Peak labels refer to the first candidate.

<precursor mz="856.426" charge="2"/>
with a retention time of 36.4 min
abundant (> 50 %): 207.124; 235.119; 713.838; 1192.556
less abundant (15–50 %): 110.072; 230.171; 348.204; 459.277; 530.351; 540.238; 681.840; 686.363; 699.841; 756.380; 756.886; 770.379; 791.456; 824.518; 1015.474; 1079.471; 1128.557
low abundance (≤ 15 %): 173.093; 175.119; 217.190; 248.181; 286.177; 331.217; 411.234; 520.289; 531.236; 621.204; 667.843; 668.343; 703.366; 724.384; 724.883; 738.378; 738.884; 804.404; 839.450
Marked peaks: b10 2+ 713.838, b8 1192.556, b7 1079.471, b2 459.277, b8-CH4SO 1128.557, imm(H) 110.072, int LPH 348.204, whole tag 230.171, b7-CH4SO 1015.474, b11 2+ 770.379, y2 173.093, y5 520.289, b4 703.366, y3 286.177, int PM(+15.99)TC(+57.02)D 621.204, b1 331.217
Assignment: (+229.16)-TQPM(+15.99)TC(+57.02)DLPHLPG [highly likely, 90%]; or (+229.16)-TQP(+15.99)MTC(+57.02)DLPHLPG [less likely, 10%]
Calculated mass: 1710.8272 Da
Intensity explained: 46%
Cleavages seen: 7 of 12
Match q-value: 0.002
Neutral mass: 1710.837 Da

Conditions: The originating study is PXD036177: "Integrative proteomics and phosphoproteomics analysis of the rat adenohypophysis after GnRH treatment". organism=Rattus norvegicus. Sample conditions: material: adenohypophysis; multiplexed conditions: negative control and GnRH (gonadorelin) treated. The enzyme used for digestion was trypsin. Instrument used: Q Exactive HF. Fragmentation used: HCD.